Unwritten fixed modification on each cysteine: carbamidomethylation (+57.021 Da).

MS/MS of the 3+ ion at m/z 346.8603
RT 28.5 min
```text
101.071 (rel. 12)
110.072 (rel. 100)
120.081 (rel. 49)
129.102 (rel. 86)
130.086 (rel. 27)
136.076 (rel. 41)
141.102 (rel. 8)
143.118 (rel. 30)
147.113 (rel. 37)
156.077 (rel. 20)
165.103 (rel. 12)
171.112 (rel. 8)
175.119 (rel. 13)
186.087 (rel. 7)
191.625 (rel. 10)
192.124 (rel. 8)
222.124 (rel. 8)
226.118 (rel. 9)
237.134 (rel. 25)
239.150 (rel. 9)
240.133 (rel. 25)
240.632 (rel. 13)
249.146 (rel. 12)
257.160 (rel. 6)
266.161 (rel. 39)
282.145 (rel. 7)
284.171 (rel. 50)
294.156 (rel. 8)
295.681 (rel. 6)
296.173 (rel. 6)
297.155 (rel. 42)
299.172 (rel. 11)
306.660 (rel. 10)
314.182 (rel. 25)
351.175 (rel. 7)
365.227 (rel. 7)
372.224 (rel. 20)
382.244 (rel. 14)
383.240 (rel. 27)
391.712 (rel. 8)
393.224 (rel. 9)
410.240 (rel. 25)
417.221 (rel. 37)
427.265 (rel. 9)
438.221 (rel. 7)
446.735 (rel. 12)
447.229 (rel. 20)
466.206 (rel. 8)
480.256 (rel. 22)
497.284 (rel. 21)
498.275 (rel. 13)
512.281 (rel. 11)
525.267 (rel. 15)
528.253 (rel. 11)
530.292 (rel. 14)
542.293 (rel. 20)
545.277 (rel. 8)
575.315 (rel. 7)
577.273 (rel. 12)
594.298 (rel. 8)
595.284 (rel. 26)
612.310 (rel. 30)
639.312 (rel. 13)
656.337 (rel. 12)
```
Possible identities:
- KQGLDNVHK, probability 99%
Modified residues: none | Calculated mass: 1037.5618 Da | Intensity explained: 76% | Cleavages seen: 7 of 8 | Protein match: Kinesin light chain 1 (KLC1, Q07866) | Species: Homo sapiens
Fragment matches: immonium H (110.072), y1-H2O (129.102), y2 (284.171), b2-H2O++ (120.081), b3-NH3 (297.155), y2-H2O (266.161), y1 (147.113), y5 (612.310), int GL-CO (143.118), y3 (383.240), y1-NH3 (130.086), y5-NH3 (595.284), int VH (237.134), b4-NH3 (410.240), b3 (314.182), b2-NH3 (240.133), y4-NH3 (480.256), y4 (497.284), y8-NH3++ (447.229), b5 (542.293), b5-NH3 (525.267), b6-NH3 (639.312), y4-NH3++ (240.632), y4++ (249.146), b6 (656.337), immonium Q (101.071), b8++ (446.735), int QGL (299.172), y5++ (306.660), b4 (427.265), b2-H2O (239.150), int GL (171.112), int DNVH (466.206), y3++ (192.124), y5-H2O (594.298), y7++ (391.712), int QG (186.087), y3-H2O (365.227), b8-NH3++ (438.221), int NVH (351.175), b2 (257.160), b3-H2O (296.173)

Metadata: The sample comes from Homo sapiens. The sample: material: cell line; strain: PEO1. Digestion protease: trypsin. Precursor fragmentation: HCD.